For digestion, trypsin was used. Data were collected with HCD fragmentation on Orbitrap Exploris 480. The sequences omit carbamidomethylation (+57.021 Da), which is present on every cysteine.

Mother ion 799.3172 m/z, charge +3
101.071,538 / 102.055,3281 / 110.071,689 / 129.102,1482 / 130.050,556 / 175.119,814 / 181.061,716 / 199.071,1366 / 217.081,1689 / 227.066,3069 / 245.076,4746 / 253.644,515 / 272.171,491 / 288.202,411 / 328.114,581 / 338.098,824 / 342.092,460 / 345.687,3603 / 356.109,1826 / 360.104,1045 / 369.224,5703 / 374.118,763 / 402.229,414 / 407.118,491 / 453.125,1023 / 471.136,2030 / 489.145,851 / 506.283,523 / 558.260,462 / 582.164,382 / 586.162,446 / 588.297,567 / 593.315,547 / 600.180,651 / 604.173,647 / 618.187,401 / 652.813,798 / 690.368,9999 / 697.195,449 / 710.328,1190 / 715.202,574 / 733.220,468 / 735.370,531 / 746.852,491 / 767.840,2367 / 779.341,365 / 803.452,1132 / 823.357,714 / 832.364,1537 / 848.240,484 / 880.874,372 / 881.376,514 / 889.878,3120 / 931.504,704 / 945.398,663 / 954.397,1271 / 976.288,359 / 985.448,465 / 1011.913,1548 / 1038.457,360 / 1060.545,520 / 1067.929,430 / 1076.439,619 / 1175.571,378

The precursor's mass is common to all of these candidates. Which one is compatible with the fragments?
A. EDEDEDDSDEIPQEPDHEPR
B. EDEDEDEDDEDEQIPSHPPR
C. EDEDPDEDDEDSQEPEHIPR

The answer is B, EDEDEDEDDEDEQIPSHPPR. Matching the b and y ions to the spectrum gives 13 for A, 27 for B and 8 for C.

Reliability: 99%
Identified fragments: 101.071: imm. Q | 102.055: a1 | 110.071: imm. H | 175.119: y1 | 217.081: a2 | 227.066: b2-H2O | 245.076: b2 | 253.644: y4^2 | 272.171: y2 | 342.092: int DED-H2O | 345.687: y6^2 | 356.109: b3-H2O | 360.104: int DED | 369.224: y3 | 374.118: b3 | 402.229: y7^2 | 471.136: b4-H2O | 489.145: b4 | 506.283: y4 | 588.297: y10^2 | 593.315: y5 | 600.180: b5-H2O | 618.187: b5 | 652.813: y11^2 | 690.368: y6 | 710.328: y12^2 | 715.202: b6-H2O | 733.220: b6 | 767.840: y13^2 | 803.452: y7 | 823.357: y14-H2O^2 | 832.364: y14^2 | 880.874: y15-H2O^2 | 881.376: y15-H2O^2+i | 889.878: y15^2 | 931.504: y8 | 945.398: y16-H2O^2 | 954.397: y16^2 | 1011.913: y17^2 | 1060.545: y9 | 1076.439: y18^2 | 1175.571: y10